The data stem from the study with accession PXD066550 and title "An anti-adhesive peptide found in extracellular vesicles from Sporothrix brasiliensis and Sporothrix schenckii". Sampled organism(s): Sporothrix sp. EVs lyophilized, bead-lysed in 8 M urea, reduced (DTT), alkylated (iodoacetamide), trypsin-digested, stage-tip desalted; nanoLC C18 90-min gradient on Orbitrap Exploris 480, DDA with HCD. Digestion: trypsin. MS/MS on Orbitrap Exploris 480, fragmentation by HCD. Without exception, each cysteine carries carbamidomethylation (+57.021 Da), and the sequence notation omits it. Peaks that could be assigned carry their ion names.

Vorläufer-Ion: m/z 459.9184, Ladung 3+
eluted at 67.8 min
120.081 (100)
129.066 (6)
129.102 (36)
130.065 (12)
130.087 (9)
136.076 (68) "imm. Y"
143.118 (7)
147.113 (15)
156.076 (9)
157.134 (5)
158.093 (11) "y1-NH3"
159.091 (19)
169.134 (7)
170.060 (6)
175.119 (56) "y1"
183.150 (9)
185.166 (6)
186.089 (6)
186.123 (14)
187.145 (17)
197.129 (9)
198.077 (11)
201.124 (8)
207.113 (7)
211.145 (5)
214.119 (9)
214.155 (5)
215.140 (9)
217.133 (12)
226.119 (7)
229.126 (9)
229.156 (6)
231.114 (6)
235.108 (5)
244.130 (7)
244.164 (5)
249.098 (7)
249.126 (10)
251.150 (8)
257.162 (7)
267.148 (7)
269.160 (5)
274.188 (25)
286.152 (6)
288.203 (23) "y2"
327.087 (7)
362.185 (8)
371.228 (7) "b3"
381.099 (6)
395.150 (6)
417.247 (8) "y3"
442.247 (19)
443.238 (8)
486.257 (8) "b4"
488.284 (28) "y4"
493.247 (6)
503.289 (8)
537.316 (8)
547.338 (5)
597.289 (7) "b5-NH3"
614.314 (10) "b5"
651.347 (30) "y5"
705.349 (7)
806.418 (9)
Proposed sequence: KELDQLYAELR, probability 70%; alternatively KEIDQLYAELR, probability 30%
The sequence fits with Ile and with Leu.
Measured neutral mass: 1376.733 Da